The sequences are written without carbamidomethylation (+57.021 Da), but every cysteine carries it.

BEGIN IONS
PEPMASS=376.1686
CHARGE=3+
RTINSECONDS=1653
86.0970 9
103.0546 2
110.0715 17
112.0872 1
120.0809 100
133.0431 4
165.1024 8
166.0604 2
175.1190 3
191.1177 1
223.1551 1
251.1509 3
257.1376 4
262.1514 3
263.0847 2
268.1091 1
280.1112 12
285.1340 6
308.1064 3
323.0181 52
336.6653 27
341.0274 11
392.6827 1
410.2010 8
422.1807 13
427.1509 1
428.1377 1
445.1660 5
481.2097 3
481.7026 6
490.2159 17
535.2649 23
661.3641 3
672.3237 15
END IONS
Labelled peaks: [(175.1190, "y1"), (262.1514, "y2"), (422.1807, "y3"), (535.2649, "y4"), (672.3237, "y5"), (336.6653, "y5(2+)"), (410.2010, "y6(2+)"), (490.2159, "y7(2+)"), (308.1064, "b2"), (481.2097, "y7-H2O(2+)"), (481.7026, "y7-NH3(2+)"), (280.1112, "a2"), (223.1551, "internal HL-CO"), (251.1509, "internal HL"), (257.1376, "internal FH-CO"), (285.1340, "internal FH"), (445.1660, "internal CFH"), (86.0970, "L/I immonium"), (110.0715, "H immonium"), (112.0872, "R-NH3 immonium"), (120.0809, "F immonium"), (133.0431, "C(cam) immonium")]
First choice: FCFHLCSR
Estimated probability: 0.99
Molecular formula: C49H71N15O12S2
Matched intensity: 77%
Bond coverage: 7 of 7
Protein: ATP-dependent RNA helicase A (DHX9, Q08211)
Protein's organism: Homo sapiens
Measured neutral mass: 1125.484 Da
Residues whose order the peaks leave open: none

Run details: The sample under study is from Homo sapiens. The sample: run type: fraction series; strain: Hep3B; material: cells; health: hepatocellular carcinoma; method: Q Exactive, data-dependent LC-MS/MS; fraction: fraction 16. Fragment ions were generated by HCD.